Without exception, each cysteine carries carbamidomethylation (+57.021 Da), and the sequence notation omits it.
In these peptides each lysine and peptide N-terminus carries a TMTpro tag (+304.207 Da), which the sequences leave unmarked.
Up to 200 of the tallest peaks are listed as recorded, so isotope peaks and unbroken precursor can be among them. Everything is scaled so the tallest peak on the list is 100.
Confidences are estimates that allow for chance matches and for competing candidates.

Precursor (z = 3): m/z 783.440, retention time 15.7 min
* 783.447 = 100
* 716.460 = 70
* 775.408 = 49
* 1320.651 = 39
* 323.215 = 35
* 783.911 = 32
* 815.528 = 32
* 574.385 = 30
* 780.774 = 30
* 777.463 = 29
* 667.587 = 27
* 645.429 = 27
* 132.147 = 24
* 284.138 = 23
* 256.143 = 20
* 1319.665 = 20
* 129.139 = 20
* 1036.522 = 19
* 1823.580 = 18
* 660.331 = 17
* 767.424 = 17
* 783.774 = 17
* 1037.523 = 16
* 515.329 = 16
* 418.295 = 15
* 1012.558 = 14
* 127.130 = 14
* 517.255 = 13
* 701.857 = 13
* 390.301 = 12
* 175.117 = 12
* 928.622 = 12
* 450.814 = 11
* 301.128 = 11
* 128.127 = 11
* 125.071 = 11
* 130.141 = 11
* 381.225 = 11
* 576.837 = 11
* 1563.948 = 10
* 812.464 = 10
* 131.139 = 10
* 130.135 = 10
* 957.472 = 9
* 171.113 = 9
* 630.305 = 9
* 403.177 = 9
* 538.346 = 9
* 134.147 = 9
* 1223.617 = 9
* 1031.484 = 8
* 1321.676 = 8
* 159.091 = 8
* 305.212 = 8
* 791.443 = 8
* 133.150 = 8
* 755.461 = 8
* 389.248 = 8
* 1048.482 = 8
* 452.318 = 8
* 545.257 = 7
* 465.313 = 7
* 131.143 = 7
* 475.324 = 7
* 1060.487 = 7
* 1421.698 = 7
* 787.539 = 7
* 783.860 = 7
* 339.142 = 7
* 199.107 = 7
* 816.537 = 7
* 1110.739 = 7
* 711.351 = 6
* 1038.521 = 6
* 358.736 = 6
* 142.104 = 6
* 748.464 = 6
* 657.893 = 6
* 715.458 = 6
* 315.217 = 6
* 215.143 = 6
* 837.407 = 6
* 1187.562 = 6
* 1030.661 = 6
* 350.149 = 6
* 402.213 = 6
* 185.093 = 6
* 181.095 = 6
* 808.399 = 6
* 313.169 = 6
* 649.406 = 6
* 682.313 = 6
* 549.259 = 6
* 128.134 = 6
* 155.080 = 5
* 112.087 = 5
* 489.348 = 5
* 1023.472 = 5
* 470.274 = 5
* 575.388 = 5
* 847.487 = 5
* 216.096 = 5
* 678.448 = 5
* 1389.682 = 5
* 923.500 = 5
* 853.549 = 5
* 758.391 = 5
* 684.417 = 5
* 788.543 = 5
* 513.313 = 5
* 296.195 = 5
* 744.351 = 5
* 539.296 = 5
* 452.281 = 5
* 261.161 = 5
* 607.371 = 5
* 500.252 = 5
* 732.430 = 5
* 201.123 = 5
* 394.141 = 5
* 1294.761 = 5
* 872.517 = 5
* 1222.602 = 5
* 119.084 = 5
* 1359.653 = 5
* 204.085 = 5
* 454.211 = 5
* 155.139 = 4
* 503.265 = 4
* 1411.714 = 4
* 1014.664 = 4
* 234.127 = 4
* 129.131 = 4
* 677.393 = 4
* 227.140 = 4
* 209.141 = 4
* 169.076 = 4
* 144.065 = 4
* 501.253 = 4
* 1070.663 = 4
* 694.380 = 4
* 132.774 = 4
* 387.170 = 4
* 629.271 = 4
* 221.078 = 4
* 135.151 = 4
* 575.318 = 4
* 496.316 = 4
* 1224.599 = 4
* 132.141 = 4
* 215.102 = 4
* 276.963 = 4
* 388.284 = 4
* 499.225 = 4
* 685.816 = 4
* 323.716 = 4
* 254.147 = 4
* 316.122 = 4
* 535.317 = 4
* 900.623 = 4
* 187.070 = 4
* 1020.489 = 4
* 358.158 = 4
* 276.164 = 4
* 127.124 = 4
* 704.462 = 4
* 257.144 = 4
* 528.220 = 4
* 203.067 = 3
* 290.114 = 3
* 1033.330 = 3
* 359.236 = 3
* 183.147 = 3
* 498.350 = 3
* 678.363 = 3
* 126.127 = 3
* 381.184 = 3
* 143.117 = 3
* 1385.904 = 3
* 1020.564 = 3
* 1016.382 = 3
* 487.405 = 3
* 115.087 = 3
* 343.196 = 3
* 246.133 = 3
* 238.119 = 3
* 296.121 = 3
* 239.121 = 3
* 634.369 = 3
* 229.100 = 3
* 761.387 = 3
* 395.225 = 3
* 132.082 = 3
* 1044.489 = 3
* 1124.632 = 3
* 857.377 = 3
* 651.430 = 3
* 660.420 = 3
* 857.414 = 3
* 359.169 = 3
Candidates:
1. IGVAAVITPWNFPSAMITR, confident, 99%
Formula: C103[13C]7H175N25[15N]2O27S | Intensity explained: 35% | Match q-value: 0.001 | From protein: Succinate-semialdehyde dehydrogenase, mitochondrial (ALDH5A1, P51649) | Precursor neutral mass: 2347.298 Da | Order not fixed by the main ion series: N11-F12, S14-M16
Fragment ions: [(112.087, "immonium R-NH3"), (126.127, "tag reporter"), (127.124, "tag reporter"), (127.130, "tag reporter"), (128.127, "tag reporter"), (128.134, "tag reporter"), (129.131, "tag reporter"), (129.139, "tag reporter"), (130.135, "tag reporter"), (130.141, "tag reporter"), (131.139, "tag reporter"), (131.143, "tag reporter"), (132.141, "tag reporter"), (132.147, "tag reporter"), (133.150, "tag reporter"), (134.147, "tag reporter"), (135.151, "tag reporter"), (159.091, "immonium W"), (175.117, "y1"), (276.164, "y2"), (290.114, "SAM internal"), (305.212, "intact tag"), (359.169, "NFP internal"), (387.170, "PSAM internal"), (389.248, "y3"), (390.301, "a1"), (418.295, "b1"), (475.324, "b2"), (499.225, "TPWN internal"), (500.252, "PSAMI internal"), (503.265, "y4-NH3"), (574.385, "b3"), (575.388, "b3 iso1"), (645.429, "b4"), (660.331, "y11++"), (678.363, "y6"), (701.857, "y12-H2O++"), (716.460, "b5"), (758.391, "y7-NH3"), (775.408, "y7"), (787.539, "a6"), (788.543, "a6 iso1"), (815.528, "b6"), (816.537, "b6 iso1"), (900.623, "a7"), (928.622, "b7"), (1036.522, "y9"), (1037.523, "y9 iso1"), (1038.521, "y9 iso2"), (1222.602, "y10"), (1294.761, "b10-H2O"), (1319.665, "y11")]

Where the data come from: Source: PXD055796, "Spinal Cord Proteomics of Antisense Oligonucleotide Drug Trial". Organism(s): Homo sapiens. Conditions of this sample: run type: fraction series; material: spinal cord tissue; extract: high-pH reversed-phase peptide fraction; fraction: 57. Digested with trypsin. Fragmentation was carried out by HCD, with Orbitrap Astral as the instrument.